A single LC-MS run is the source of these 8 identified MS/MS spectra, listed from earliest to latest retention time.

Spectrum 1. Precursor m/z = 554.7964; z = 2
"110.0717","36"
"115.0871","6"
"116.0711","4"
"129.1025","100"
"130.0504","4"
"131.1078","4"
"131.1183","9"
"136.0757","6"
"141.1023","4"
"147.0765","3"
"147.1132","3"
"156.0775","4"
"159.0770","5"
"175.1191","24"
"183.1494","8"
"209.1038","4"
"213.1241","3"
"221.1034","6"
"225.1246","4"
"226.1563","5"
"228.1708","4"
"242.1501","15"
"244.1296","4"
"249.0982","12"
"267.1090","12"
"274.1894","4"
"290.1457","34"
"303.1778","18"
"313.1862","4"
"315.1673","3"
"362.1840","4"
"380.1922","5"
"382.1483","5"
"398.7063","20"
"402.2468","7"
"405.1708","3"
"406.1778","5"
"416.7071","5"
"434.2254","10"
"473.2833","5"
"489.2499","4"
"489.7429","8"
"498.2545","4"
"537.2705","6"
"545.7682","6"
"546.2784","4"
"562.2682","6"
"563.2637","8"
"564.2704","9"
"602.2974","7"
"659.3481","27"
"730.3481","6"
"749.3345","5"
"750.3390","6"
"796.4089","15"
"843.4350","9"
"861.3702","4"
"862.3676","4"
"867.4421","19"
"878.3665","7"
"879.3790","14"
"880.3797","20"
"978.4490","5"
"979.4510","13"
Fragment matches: 175.1191 y1, 303.1778 y2, 402.2468 y3, 473.2833 y4, 659.3481 y6, 796.4089 y7, 398.7063 y7++, 867.4421 y8, 434.2254 y8++, 498.2545 y9++, 242.1501 b2, 313.1862 b3, 489.7429 y9-NH3++, 225.1246 b2-NH3, 546.2784 p-NH3++, 110.0717 imm H
Assignment: LQAHGEAVQR
Match confidence: 0.99
Other candidates: none close
Mods: none
Calculated monoisotopic mass: 1107.5785 Da
Bonds covered: 8 of 9
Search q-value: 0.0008
Order not fixed by the main ion series: G5-E6

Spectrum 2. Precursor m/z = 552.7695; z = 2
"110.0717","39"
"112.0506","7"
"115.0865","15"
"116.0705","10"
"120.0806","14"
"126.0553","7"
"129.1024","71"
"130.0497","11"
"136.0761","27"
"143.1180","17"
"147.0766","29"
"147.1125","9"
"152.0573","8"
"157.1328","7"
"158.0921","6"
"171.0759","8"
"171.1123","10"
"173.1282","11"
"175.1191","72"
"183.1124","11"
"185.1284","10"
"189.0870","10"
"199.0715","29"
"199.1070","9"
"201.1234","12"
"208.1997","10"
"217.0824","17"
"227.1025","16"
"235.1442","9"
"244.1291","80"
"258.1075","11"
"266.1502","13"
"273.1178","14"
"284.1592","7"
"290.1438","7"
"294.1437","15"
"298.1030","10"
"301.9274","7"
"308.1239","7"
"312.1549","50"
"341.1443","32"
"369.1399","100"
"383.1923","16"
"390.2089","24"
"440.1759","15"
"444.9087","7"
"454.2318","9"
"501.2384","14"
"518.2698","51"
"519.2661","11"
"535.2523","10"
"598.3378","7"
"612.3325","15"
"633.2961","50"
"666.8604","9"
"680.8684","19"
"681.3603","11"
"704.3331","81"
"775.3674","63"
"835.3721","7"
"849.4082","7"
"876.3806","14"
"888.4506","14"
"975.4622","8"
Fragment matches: 175.1191 y1, 390.2089 y4, 518.2698 y5, 633.2961 y6, 704.3331 y7, 775.3674 y8, 888.4506 y9, 217.0824 b2, 158.0921 y1-NH3, 501.2384 y5-NH3, 199.0715 b2-H2O, 312.1549 b3-H2O, 383.1923 b4-H2O, 454.2318 b5-H2O, 189.0870 a2, 258.1075 internal AAD
Assignment: ESLAADQGTGR
Match confidence: 0.99
Other candidates: none close
Mods: none
Calculated monoisotopic mass: 1103.5207 Da
Bonds covered: 7 of 10
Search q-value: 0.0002
From protein: DNA replication licensing factor MCM7 (MCM7, A0A2J8FQH5)
Residues: 713-723
Order not fixed by the main ion series: E1-S2, G8-G10

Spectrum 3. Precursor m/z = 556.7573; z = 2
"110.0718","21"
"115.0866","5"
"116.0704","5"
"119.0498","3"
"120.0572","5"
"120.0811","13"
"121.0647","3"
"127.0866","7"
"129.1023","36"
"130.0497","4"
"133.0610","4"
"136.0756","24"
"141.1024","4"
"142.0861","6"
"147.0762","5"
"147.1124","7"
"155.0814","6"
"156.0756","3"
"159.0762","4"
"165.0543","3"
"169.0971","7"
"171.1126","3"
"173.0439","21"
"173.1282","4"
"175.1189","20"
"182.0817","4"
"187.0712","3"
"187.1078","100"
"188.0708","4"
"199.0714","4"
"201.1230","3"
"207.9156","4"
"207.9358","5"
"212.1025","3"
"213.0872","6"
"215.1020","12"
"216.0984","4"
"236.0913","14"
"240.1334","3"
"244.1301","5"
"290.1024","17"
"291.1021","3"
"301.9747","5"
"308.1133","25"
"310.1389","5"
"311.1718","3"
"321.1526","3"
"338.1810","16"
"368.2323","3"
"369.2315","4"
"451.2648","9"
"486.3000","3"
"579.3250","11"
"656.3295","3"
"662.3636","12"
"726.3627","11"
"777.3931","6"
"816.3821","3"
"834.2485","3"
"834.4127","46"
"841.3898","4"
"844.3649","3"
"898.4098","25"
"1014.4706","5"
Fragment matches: 175.1189 y1, 338.1810 y2, 451.2648 y3, 579.3250 y4, 726.3627 y5, 841.3898 y6, 898.4098 y7, 215.1020 b2, 321.1526 y2-NH3, 662.3636 y5-CH4SO, 777.3931 y6-CH4SO, 834.4127 y7-CH4SO, 187.1078 a2, 244.1301 a3, 136.0756 imm Y
Assignment: DVGDM[Oxidation]QLYR
Match confidence: 0.99
Other candidates: none close
Mods: oxidation on M5
Calculated monoisotopic mass: 1111.4968 Da
Bonds covered: 7 of 8
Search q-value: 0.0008
Order not fixed by the main ion series: D1-V2

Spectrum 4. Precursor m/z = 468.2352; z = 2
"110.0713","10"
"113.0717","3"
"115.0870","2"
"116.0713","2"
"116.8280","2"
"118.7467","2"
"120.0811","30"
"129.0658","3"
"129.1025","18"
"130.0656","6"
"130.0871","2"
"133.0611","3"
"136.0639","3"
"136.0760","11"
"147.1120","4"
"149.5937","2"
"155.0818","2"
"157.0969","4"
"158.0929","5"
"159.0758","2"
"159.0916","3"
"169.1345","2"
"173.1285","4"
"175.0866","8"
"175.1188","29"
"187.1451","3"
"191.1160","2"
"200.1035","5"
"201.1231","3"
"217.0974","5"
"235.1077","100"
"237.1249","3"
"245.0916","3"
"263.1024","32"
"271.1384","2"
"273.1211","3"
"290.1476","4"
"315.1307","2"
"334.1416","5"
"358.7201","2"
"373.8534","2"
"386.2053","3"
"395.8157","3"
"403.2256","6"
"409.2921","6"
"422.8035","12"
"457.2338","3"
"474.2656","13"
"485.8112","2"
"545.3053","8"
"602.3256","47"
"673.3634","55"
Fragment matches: 175.1188 y1, 290.1476 y2, 403.2256 y3, 474.2656 y4, 545.3053 y5, 602.3256 y6, 673.3634 y7, 263.1024 b2, 334.1416 b3, 158.0929 y1-NH3, 273.1211 y2-NH3, 386.2053 y3-NH3, 457.2338 y4-NH3, 245.0916 b2-H2O, 235.1077 a2, 129.0658 internal AG, 200.1035 internal AGA, 271.1384 internal AGAA, 120.0811 imm F
Assignment: DFAGAALDR
Match confidence: 0.99
Other candidates: none close
Mods: none
Calculated monoisotopic mass: 934.4508 Da
Bonds covered: 7 of 8
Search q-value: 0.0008
Order not fixed by the main ion series: D1-F2

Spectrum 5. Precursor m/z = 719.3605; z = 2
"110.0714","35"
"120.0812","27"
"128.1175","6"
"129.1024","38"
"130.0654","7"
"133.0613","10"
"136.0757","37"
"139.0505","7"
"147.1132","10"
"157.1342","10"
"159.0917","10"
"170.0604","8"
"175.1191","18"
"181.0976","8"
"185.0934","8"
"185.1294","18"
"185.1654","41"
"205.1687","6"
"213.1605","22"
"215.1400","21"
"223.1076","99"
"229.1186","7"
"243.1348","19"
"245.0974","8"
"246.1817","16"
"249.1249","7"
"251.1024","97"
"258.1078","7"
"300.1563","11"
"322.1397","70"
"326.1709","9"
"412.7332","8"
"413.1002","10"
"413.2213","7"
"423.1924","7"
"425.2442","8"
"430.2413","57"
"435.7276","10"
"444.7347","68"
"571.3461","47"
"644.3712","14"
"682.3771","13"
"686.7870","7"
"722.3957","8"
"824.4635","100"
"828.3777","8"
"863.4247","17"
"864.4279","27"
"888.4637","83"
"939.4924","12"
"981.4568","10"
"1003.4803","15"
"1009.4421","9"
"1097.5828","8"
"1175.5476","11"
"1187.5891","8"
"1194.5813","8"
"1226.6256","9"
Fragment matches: 175.1191 y1, 430.2413 y4, 644.3712 y6, 888.4637 y8, 444.7347 y8++, 1003.4803 y9, 251.1024 b2, 322.1397 b3, 824.4635 y8-CH4SO, 412.7332 y8-CH4SO++, 435.7276 y8-H2O++, 939.4924 y9-CH4SO, 223.1076 a2, 157.1342 internal AL-CO, 185.0934 internal PS, 185.1294 internal AL, 215.1400 internal TL, 229.1186 internal LD, 245.0974 internal PM[Oxidation], 300.1563 internal ALD, 326.1709 internal LDP, 136.0757 imm Y
Assignment: SYALDPM[Oxidation]TLPSAR
Match confidence: 0.99
Other candidates: none close
Mods: oxidation on M7
Calculated monoisotopic mass: 1436.6970 Da
Bonds covered: 7 of 12
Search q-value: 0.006
Order not fixed by the main ion series: S1-Y2, P6-M7, T8-L9, P10-A12

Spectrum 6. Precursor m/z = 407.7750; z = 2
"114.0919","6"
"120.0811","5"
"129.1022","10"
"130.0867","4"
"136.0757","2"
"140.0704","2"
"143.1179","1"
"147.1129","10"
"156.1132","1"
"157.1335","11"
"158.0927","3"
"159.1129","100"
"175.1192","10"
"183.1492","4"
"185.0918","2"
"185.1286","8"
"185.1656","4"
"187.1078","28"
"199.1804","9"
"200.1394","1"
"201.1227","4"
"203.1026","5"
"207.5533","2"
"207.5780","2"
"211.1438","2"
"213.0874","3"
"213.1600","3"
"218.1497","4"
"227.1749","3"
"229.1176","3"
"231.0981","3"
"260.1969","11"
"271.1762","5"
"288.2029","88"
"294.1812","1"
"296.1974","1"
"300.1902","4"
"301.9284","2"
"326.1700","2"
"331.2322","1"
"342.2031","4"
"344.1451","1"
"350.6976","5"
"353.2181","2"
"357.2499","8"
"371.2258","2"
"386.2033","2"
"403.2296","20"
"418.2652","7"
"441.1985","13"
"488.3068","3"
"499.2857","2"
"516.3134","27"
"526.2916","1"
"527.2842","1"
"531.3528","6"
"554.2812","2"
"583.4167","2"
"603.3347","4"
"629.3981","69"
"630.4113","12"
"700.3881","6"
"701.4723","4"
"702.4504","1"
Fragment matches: 147.1129 y1, 218.1497 y2, 331.2322 y3, 418.2652 y4, 531.3528 y5, 630.4113 y6, 185.1286 b2, 129.1022 y1-H2O, 130.0867 y1-NH3, 200.1394 y2-H2O, 201.1227 y2-NH3, 157.1335 a2
Assignment: LAVISLAK
Match confidence: 0.90
Other candidates: none close
Mods: none
Calculated monoisotopic mass: 813.5324 Da
Bonds covered: 6 of 7
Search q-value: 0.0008
From protein: Importin N-terminal domain-containing protein (BJF96_g6215, A0A2J8FCX7)
Residues: 835-842
Order not fixed by the main ion series: L1-A2
Likely interfering peptide: LPDLDIK [z=2] - 211.1438 b2, 260.1969 y2, 326.1700 b3, 488.3068 y4, 554.2812 b5, 603.3347 y5, 700.3881 y6

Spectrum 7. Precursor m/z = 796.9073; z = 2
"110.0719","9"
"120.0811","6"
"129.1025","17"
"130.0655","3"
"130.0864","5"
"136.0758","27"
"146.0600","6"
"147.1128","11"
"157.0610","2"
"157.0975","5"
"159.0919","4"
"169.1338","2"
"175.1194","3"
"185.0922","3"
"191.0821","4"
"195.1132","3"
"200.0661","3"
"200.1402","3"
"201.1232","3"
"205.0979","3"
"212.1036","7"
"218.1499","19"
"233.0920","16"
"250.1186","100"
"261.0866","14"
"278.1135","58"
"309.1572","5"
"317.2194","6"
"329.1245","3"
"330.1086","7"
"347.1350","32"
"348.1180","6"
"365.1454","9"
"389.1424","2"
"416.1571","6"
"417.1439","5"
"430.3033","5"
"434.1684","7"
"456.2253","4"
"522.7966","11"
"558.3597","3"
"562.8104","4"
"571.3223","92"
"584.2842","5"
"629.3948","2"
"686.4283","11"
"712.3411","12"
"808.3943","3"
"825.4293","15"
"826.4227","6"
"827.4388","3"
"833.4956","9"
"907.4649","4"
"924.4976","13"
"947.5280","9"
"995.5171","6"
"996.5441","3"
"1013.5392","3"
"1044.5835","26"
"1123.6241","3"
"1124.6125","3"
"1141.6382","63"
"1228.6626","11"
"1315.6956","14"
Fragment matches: 147.1128 y1, 218.1499 y2, 317.2194 y3, 430.3033 y4, 558.3597 y5, 629.3948 y6, 686.4283 y7, 833.4956 y8, 947.5280 y9, 1044.5835 y10, 522.7966 y10++, 1141.6382 y11, 571.3223 y11++, 1228.6626 y12, 1315.6956 y13, 278.1135 b2, 365.1454 b3, 129.1025 y1-H2O, 130.0864 y1-NH3, 200.1402 y2-H2O, 201.1232 y2-NH3, 1124.6125 y11-NH3, 562.8104 y11-NH3++, 261.0866 b2-NH3, 347.1350 b3-H2O, 348.1180 b3-NH3, 434.1684 b4-H2O, 250.1186 a2, 157.0975 internal SP-CO, 185.0922 internal SP, 195.1132 internal PP, 205.0979 internal FG, 212.1036 internal PN, 309.1572 internal PPN, 456.2253 internal PPNF, 584.2842 internal PPNFGA, 120.0811 imm F, 136.0758 imm Y
Assignment: NYSSPPNFGAQLVAK
Match confidence: 0.99
Other candidates: none close
Mods: none
Calculated monoisotopic mass: 1591.7995 Da
Bonds covered: 13 of 14
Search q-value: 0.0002
Order not fixed by the main ion series: N1-Y2

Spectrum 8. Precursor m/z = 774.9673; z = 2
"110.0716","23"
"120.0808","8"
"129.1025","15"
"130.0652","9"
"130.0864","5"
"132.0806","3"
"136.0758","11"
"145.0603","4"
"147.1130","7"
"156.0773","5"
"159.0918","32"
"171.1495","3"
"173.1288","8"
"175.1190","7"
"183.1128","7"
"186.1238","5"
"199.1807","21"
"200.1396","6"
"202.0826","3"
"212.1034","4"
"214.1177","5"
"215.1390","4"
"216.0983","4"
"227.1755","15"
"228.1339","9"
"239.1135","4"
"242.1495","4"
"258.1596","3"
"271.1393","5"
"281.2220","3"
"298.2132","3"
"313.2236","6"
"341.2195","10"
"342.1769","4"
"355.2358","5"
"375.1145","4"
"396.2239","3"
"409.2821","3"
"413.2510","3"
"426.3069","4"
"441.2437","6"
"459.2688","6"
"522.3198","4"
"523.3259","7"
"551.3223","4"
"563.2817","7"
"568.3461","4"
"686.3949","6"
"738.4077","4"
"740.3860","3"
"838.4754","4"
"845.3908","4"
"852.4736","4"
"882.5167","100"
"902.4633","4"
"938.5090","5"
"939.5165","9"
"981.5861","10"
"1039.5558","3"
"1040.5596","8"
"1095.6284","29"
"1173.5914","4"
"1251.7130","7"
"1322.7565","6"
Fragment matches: 175.1190 y1, 459.2688 y5, 686.3949 y7, 882.5167 y9, 981.5861 y10, 1095.6284 y11, 1251.7130 y13, 1322.7565 y14, 227.1755 b2, 298.2132 b3, 355.2358 b4, 568.3461 b6, 551.3223 b6-NH3, 199.1807 a2, 186.1238 internal VN-CO, 200.1396 internal VQ-CO, 214.1177 internal VN, 228.1339 internal VQ, 242.1495 internal LAG, 271.1393 internal GVN, 341.2195 internal LAGV, 342.1769 internal AGVN
Assignment: LLAGVNVPVQVGGGIR
Match confidence: 0.99
Other candidates: none close
Mods: none
Calculated monoisotopic mass: 1547.9148 Da
Bonds covered: 9 of 15
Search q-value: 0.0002
Order not fixed by the main ion series: P8-V9, Q10-V11, G12-I15

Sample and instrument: Digested with trypsin. Which instrument and fragmentation? Q Exactive and HCD.